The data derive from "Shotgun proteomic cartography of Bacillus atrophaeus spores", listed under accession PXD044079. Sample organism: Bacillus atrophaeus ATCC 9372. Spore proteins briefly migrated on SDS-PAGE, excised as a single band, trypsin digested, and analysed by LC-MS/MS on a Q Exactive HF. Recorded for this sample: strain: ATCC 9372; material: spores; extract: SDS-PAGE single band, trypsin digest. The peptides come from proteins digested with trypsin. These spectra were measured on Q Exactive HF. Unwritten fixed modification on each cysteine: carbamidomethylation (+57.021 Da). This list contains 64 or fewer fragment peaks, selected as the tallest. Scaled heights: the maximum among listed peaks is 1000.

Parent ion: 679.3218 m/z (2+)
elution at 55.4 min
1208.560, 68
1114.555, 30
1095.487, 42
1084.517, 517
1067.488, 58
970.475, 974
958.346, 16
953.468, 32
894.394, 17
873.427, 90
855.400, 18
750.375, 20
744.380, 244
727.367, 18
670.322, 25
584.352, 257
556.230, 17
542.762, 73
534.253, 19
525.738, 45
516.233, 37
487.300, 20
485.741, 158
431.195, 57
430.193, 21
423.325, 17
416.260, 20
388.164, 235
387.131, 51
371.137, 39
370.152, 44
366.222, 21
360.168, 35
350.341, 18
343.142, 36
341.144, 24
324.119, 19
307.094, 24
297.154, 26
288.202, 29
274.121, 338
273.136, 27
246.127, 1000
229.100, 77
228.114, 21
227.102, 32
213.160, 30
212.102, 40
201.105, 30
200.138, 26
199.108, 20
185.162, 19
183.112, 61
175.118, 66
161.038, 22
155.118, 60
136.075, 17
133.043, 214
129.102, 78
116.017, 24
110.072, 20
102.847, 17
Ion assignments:
175.12: y1
288.20: y2
416.26: y3
487.30: y4
584.35: y5
744.38: y6
873.43: y7
970.48: y8
485.74: y8^2+
1084.52: y9
542.76: y9^2+
274.12: b2
388.16: b3
1067.49: y9-NH3
534.25: y9-NH3^2+
370.15: b3-H2O
371.14: b3-NH3
133.04: a1
246.13: a2
360.17: a3
199.11: int PE-CO
212.10: int NP
227.10: int PE
297.15: int PAQ
341.14: int NPE
387.13: int PEC
Candidate: CINPECPAQIR - 99%
PTMs: only the fixed ones
Elemental formula: C55H92N18O18S2
Calculated monoisotopic mass: 1356.6278 Da
Precursor error: +0.9 ppm
Backbone bonds with an ion: 9 of 10
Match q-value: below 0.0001
Protein: DNA ligase (ligA, A0ABN3Z7M8)
Protein positions: 422-432
Observed mass: 1356.629 Da
Order taken from the database: C1-I2